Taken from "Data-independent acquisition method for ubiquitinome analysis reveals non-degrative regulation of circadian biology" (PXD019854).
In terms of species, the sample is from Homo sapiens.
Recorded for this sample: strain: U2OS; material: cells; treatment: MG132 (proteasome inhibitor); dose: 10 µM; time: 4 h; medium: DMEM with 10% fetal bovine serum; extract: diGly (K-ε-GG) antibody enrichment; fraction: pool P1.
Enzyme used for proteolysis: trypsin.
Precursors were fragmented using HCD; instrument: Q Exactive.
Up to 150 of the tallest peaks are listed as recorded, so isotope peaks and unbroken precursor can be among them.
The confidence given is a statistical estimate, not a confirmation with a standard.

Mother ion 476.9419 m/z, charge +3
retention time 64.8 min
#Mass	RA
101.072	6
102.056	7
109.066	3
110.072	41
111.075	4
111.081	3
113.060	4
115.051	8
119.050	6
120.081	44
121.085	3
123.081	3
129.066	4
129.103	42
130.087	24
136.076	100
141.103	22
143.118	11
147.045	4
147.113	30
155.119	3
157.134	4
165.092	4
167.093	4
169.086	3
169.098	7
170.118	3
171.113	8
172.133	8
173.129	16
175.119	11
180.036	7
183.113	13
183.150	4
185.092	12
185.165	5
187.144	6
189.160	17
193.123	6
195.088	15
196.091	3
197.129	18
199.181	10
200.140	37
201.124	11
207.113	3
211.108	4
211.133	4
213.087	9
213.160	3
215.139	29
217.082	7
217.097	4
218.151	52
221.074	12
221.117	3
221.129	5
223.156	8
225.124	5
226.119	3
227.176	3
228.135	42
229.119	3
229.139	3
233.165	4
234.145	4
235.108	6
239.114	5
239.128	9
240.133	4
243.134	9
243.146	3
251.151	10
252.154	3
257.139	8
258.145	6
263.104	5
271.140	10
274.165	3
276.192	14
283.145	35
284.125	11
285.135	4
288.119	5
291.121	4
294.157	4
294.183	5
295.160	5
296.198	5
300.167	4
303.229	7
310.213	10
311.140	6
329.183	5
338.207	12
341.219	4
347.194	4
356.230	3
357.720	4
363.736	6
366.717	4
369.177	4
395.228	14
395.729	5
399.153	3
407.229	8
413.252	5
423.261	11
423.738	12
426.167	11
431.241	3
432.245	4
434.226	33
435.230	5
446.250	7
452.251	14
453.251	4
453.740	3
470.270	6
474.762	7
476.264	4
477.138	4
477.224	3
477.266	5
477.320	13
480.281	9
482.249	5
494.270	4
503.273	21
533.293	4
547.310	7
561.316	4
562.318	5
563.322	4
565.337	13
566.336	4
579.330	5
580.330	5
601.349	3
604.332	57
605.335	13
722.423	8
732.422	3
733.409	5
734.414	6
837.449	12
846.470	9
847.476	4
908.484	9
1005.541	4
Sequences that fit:
#1 ELINIK[GG]GISEAK: 0.99
Modifications: a diglycine remnant of ubiquitin on K6
Precursor mass error: +3.8 ppm
Backbone bonds with an ion: 9 of 11
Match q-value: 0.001
Source protein: DNA repair protein RAD51 homolog 1 (RAD51, Q06609)
Taxon: Homo sapiens
Order taken from the database: E1-L2, I3-N4
Peak assignments: 102.056 is a1, 129.103 is y1-H2O, 130.087 is y1-NH3, 147.113 is y1, 200.140 is y2-H2O, 201.124 is y2-NH3, 215.139 is a2, 218.151 is y2, 225.124 is b2-H2O, 240.133 is int GIS-H2O, 243.134 is b2, 258.145 is int GIS, 288.119 is int SEA, 294.157 is y6-NH3(2+), 329.183 is y3-H2O, 338.207 is b3-H2O, 341.219 is int LIN, 347.194 is y3, 413.252 is int IK[GG]G, 423.738 is y7(2+), 434.226 is y4, 435.230 is y4 13C, 452.251 is b4-H2O, 453.251 is b4-H2O 13C, 470.270 is int NIK[GG], 480.281 is y8(2+), 547.310 is y5, 565.337 is b5-H2O, 566.336 is b5-H2O 13C, 604.332 is y6, 605.335 is y6 13C, 846.470 is y7, 847.476 is y7 13C